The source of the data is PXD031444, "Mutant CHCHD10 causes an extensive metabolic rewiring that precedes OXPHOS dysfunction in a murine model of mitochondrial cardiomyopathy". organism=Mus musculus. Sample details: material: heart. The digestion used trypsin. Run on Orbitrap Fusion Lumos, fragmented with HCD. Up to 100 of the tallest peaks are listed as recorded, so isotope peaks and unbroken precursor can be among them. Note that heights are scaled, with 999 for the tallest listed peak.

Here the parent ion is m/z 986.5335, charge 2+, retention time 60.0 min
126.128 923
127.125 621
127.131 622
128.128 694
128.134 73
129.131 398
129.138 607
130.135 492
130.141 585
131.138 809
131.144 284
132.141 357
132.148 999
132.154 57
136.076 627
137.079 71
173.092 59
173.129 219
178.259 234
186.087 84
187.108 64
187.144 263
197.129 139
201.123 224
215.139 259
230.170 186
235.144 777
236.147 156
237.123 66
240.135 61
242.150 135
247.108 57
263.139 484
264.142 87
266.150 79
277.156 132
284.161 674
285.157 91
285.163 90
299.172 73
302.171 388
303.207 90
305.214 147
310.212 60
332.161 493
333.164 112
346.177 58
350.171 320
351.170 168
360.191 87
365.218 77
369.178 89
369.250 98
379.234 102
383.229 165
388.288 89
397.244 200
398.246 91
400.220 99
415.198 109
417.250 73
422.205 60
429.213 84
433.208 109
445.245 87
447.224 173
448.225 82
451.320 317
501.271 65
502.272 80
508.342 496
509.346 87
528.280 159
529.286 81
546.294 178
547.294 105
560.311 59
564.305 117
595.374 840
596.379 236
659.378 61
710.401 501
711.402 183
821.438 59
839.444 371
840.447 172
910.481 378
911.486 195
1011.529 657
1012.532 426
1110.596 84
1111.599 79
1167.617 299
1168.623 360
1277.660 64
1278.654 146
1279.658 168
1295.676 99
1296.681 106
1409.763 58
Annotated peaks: 451.320 (y1+ +K(tmtpro)), 508.342 (y2+ +G), 595.374 (y3+ +S), 710.401 (y4+ +D), 839.444 (y5+ +E), 910.481 (y6+ +A), 1011.529 (y7+ +T), 1110.596 (y8+ +V), 1167.617 (y9+ +G), 1295.676 (y10+ +Q), 263.139 (b2+ +YV), 350.171 (b3+ +S), 564.305 (b5+ +LT), 821.438 (y5-H2O+), 1277.660 (y10-H2O+), 1278.654 (y10-NH3+), 332.161 (b3-H2O+), 445.245 (b4-H2O+), 546.294 (b5-H2O+), 659.378 (b6-H2O+), 235.144 (a2+), 173.092 (internal-TA), 173.129 (internal-SL-CO), 186.087 (internal-QG), 187.108 (internal-VS), 187.144 (internal-LT-CO), 197.129 (internal-LT-H2O), 201.123 (internal-SL), 215.139 (internal-LT), 242.150 (internal-IQ), 284.161 (internal-SLT-H2O), 285.157 (internal-QGV), 299.172 (internal-IQG), 302.171 (internal-SLT), 400.220 (internal-TIQG), 136.076 (imm Y), 305.214 (cleaved tag), 126.128 (reporter), 127.125 (reporter), 127.131 (reporter), 128.128 (reporter), 128.134 (reporter), 129.131 (reporter), 129.138 (reporter), 130.135 (reporter), 130.141 (reporter), 131.138 (reporter), 131.144 (reporter), 132.141 (reporter), 132.148 (reporter), 132.154 (reporter), 137.079 (imm Y isotope), 236.147 (a2+ isotope), 264.142 (b2+ isotope), 285.163 (internal-SLT-H2O isotope), 333.164 (b3-H2O+ isotope), 509.346 (y2+ isotope), 547.294 (b5-H2O+ isotope), 596.379 (y3+ isotope), 711.402 (y4+ isotope), 840.447 (y5+ isotope), 911.486 (y6+ isotope), 1012.532 (y7+ isotope), 1111.599 (y8+ isotope), 1168.623 (y9+ isotope), 1279.658 (y10-NH3+ isotope), 1296.681 (y10+ isotope)
Assignment: YVSLTIQGVTAEDSGK(tmtpro)
Est. probability: 0.99
Modifications: a TMTpro tag on K16; Formula: C80[13C]7H143N19[15N]2O30; Calculated mass: 1971.0485 Da; Error: +2.0 ppm; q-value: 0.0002; Protein: Myomesin 2 (Myom2, Q14BI5); Residues: 1400-1415; Species: Mus musculus; Observed mass: 1971.052 Da; Order taken from the database: Y1-V2, L4-T5